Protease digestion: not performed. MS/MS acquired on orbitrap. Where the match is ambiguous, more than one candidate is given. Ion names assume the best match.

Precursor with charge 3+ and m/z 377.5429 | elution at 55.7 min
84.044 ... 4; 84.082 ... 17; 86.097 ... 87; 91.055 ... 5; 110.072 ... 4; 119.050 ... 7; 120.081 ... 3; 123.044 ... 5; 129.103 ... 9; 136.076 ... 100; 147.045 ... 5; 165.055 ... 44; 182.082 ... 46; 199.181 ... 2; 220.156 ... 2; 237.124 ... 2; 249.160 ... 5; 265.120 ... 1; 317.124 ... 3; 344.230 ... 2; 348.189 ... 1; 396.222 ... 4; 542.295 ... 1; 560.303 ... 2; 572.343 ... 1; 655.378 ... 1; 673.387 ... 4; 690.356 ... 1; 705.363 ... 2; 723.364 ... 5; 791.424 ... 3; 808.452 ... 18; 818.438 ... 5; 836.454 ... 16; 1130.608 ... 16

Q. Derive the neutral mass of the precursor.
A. Result 1129.607 Da; calc: (m/z − 1.00728) × 3.

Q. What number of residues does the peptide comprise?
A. Residues: 9.

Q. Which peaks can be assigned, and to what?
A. 182.08 y1, 344.23 b3, 560.30 b5, 723.36 b6, 836.45 b7, 542.30 b5-H2O, 705.36 b6-H2O, 818.44 b7-H2O, 1130.61 precursor, 237.12 int. TY-CO, 265.12 int. TY, 84.08 K-NH3 immonium, 86.10 L/I immonium, 136.08 Y immonium

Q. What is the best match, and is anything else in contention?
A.
#1 KSKDTYLLY (prob. 99%)